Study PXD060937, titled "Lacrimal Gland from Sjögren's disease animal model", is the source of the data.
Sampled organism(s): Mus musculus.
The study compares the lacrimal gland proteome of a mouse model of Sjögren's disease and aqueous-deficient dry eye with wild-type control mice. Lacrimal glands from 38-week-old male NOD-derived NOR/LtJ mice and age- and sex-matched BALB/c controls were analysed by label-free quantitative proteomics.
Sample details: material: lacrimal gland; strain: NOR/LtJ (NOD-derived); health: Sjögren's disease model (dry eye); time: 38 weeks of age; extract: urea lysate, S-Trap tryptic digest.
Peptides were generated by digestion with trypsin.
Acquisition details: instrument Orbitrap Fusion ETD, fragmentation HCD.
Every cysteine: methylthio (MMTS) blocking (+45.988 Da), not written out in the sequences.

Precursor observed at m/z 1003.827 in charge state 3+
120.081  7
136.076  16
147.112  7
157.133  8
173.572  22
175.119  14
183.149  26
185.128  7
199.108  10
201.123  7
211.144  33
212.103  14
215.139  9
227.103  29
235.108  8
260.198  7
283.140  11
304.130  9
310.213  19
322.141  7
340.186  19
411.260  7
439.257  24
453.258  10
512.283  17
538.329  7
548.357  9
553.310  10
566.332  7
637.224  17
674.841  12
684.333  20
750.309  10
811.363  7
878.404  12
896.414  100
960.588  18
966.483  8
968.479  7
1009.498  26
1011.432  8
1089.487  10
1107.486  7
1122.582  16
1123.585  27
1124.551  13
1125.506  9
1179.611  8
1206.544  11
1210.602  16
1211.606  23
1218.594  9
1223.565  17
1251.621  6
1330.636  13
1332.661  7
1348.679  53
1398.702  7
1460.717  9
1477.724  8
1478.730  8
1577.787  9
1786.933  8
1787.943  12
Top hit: YASICQQNGIVPIVEPEILPDGDHDLK [almost certain, 99%]
Elemental formula: C132H209N33O43S2
Matched intensity: 49%
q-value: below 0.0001
Residues the ladder does not order: Y1-A2, I4-V11, P12-V14, P20-D21, G22-D23, H24-D25
Peak assignments:
120.081  7 [?]
136.076  16 [imm(Y)]
147.112  7 [y1]
157.133  8 [?]
173.572  22 [?]
175.119  14 [?]
183.149  26 [?]
185.128  7 [?]
199.108  10 [?]
201.123  7 [?]
211.144  33 [?]
212.103  14 [?]
215.139  9 [?]
227.103  29 [?]
235.108  8 [b2]
260.198  7 [y2]
283.140  11 [?]
304.130  9 [b3-H2O]
310.213  19 [internal IVP]
322.141  7 [b3]
340.186  19 [internal PEI]
411.260  7 [?]
439.257  24 [internal PIVE]
453.258  10 [?]
512.283  17 [y4]
538.329  7 [?]
548.357  9 [?]
553.310  10 [?]
566.332  7 [?]
637.224  17 [internal PDGDHD]
674.841  12 [y12++]
684.333  20 [y6]
750.309  10 [?]
811.363  7 [?]
878.404  12 [y8-H2O]
896.414  100 [y8]
960.588  18 [?]
966.483  8 [?]
968.479  7 [?]
1009.498  26 [y9]
1011.432  8 [?]
1089.487  10 [?]
1107.486  7 [?]
1122.582  16 [y10]
1123.585  27 [?]
1124.551  13 [?]
1125.506  9 [?]
1179.611  8 [?]
1206.544  11 [b11-NH3]
1210.602  16 [?]
1211.606  23 [?]
1218.594  9 [?]
1223.565  17 [b11]
1251.621  6 [y11]
1330.636  13 [?]
1332.661  7 [?]
1348.679  53 [y12]
1398.702  7 [?]
1460.717  9 [?]
1477.724  8 [y13]
1478.730  8 [y13 isotope]
1577.787  9 [?]
1786.933  8 [y16]
1787.943  12 [y16 isotope]